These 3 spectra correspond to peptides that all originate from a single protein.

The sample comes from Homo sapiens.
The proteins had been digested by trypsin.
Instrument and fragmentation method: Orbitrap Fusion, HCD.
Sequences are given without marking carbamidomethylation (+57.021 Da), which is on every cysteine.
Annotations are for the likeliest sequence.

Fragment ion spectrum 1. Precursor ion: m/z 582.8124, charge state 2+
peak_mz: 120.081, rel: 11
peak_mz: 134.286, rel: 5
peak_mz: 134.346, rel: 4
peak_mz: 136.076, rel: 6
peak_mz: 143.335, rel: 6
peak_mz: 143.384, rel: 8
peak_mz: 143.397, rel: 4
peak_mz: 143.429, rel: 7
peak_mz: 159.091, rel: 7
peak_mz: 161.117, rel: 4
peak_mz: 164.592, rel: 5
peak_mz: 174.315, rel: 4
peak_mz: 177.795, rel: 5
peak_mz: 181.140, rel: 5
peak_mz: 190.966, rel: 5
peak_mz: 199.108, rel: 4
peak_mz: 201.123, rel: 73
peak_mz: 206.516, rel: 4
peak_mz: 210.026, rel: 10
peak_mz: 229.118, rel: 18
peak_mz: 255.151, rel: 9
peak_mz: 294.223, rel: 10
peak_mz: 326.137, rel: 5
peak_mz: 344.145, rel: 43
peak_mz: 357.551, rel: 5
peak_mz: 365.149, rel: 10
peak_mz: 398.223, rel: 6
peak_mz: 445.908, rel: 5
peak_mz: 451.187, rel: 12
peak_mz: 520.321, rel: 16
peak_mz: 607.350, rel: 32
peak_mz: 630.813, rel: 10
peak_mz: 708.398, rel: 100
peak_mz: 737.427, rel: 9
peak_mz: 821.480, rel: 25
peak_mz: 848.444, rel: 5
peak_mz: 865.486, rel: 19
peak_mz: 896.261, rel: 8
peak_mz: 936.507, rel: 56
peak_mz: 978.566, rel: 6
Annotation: y1 181.140 | a2 201.123 | b2 229.118 | y2 294.223 | b3-H2O 326.137 | b3 344.145 | y4 520.321 | y5 607.350 | y6 708.398 | y7 821.480 | y8 936.507
Peptide matches:
- DLDITSPELR[Label:13C(6)], confident, 99%

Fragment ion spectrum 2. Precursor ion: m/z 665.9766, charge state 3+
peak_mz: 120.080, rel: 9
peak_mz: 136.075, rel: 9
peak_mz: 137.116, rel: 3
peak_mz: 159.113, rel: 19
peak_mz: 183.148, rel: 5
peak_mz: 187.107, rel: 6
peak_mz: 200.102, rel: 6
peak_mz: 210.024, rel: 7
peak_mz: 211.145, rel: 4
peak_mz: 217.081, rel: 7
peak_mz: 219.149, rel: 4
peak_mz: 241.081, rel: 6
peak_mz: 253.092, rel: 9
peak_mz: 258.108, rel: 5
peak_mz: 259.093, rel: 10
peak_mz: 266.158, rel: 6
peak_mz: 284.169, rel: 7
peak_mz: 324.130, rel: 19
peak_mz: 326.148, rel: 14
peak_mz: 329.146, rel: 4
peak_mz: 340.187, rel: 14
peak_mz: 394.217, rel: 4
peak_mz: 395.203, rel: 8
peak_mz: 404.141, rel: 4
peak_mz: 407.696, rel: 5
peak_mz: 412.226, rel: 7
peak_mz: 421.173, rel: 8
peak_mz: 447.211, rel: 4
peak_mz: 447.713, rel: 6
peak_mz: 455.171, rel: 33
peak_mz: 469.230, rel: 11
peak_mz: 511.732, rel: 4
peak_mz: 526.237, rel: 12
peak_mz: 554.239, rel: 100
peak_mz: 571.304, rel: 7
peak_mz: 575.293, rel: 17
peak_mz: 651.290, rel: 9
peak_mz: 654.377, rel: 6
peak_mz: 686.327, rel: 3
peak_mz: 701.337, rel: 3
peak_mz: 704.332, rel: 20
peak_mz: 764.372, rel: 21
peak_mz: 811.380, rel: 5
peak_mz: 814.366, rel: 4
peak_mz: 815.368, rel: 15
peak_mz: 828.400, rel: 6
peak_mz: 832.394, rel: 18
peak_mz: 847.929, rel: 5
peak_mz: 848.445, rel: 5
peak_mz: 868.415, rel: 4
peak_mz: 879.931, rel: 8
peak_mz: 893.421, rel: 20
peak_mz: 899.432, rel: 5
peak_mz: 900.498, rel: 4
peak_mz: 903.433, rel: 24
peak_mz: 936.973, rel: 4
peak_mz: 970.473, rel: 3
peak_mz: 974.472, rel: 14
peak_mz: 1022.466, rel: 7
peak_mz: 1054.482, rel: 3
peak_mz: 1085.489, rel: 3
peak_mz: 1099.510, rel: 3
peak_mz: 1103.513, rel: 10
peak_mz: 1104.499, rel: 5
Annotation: immonium Y 136.075 | y1-H2O 137.116 | internal PL-CO 183.148 | internal AQ 200.102 | internal PL 211.145 | internal EE-H2O 241.081 | b2 253.092 | internal QE 258.108 | internal EE 259.093 | y2-H2O 266.158 | y2 284.169 | b3 324.130 | b6^2 326.148 | internal AQE 329.146 | internal PLE 340.187 | y3-H2O 394.217 | y3-NH3 395.203 | y6-H2O^2 407.696 | y3 412.226 | internal QEY 421.173 | b8^2 447.211 | b4 455.171 | internal PLEE 469.230 | b9^2 511.732 | b5 554.239 | y4 575.293 | b6 651.290 | y5-H2O 686.327 | y5 704.332 | b7 764.372 | y6-H2O 814.366 | y6-NH3 815.368 | y14-NH3^2 828.400 | y6 832.394 | b8 893.421 | y7 903.433 | y8 974.472 | b9 1022.466 | y9-H2O 1085.489 | y9 1103.513
Peptide matches:
- DHAMVPLEEAAQEYQEK[Label:13C(6)15N(2)], confident, 99%

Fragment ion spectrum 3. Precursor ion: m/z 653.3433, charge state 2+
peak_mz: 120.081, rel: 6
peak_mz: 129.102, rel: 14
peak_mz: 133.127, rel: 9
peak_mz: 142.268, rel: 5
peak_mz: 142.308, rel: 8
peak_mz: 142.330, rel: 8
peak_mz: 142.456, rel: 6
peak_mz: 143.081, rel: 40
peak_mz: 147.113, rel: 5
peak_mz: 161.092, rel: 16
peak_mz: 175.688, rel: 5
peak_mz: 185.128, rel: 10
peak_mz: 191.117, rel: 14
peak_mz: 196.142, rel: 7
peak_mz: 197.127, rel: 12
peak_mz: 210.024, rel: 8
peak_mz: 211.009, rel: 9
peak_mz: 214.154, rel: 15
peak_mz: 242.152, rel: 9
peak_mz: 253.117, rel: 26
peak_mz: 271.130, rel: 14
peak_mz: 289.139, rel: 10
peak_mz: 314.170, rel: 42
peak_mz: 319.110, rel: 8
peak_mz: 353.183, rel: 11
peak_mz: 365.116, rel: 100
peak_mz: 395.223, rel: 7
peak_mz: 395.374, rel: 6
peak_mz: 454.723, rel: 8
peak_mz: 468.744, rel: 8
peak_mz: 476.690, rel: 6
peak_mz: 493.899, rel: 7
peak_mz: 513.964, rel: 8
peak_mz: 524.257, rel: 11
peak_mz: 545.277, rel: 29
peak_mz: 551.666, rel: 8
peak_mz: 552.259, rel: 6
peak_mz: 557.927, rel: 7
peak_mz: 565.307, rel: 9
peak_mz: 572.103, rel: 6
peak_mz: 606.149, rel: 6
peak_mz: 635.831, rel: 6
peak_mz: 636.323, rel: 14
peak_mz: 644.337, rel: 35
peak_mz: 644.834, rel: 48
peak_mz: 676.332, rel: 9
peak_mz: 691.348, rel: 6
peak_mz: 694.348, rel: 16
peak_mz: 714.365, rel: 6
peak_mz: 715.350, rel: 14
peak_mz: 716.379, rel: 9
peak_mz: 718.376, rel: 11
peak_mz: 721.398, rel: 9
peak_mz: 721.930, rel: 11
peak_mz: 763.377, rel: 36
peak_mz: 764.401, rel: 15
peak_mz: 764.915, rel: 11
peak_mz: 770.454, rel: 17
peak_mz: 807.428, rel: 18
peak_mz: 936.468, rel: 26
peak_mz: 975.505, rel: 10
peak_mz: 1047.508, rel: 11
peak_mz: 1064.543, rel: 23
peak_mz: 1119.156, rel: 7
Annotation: y1 185.128 | a2 214.154 | b2 242.152 | y2 314.170 | b3-NH3 353.183 | y7^2 468.744 | y8-NH3^2 524.257 | y4 565.307 | parent-H2O^2 644.337 | parent-NH3^2 644.834 | y5-H2O 676.332 | y5 694.348 | y6 807.428 | y7 936.468 | b8-NH3 975.505 | y8-NH3 1047.508 | y8 1064.543
Peptide matches:
- QLQELEK[Label:13C(6)15N(2)]DER[Label:13C(6)15N(4)], confident, 99%

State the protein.
E3 ubiquitin-protein ligase TRIM21 (TRIM21, P19474).

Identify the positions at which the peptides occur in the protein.
DHAMVPLEEAAQEYQEK (122-138), QLQELEKDER (196-205), DLDITSPELR (261-270).

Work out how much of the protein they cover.
Covered: 37 of 475 residues = 8%.